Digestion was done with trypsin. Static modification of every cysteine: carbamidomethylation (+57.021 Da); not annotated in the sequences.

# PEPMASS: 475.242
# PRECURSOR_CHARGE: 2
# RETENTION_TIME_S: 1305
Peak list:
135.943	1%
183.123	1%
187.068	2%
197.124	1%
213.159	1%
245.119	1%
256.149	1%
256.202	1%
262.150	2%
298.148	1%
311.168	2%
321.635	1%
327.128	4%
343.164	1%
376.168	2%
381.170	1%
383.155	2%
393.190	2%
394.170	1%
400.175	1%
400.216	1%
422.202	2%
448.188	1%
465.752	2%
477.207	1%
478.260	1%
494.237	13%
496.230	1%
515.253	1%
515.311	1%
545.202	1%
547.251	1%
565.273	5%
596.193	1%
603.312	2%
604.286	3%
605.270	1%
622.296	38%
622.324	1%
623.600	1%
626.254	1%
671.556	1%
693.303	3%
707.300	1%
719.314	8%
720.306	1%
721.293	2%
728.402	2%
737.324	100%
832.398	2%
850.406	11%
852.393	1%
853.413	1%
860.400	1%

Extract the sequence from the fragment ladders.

The precursor at m/z 475.242 with charge 2+ has a neutral mass of 948.469 Da.

y series, C-terminal end first, starting from the mass of water plus a proton (19.018):
y2 262.150: +243.132 = maybe D + K, or R + S; order not shown
y3 393.190: +131.040 = M
y4 494.237: +101.047 = T
y5 565.273: +71.036 = A
y6 622.296: +57.023 = G
y7 737.324: +115.028 = D
y8 850.406: +113.082 = L/I
From: last y ion; to: whole peptide (MH+); difference: 99.07 = V

Reading, N- to C-terminus: VLDGATM(243.132 Da) (unresolved stretches are given as masses). L stands for leucine or isoleucine, which have the same mass.

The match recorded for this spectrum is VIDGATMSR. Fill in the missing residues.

The gap of 243.132 is SR, calculated 243.133.
Total: 948.470 Da calculated, 948.469 Da from the precursor.

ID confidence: 99%
Fragment ions:
| m/z | ion |
|---|---|
| 213.159 | b2 |
| 262.150 | y2 |
| 376.168 | y3-NH3 |
| 393.190 | y3 |
| 477.207 | y4-NH3 |
| 494.237 | y4 |
| 565.273 | y5 |
| 604.286 | y6-H2O |
| 605.270 | y6-NH3 |
| 622.296 | y6 |
| 719.314 | y7-H2O |
| 737.324 | y7 |
| 832.398 | y8-H2O |
| 850.406 | y8 |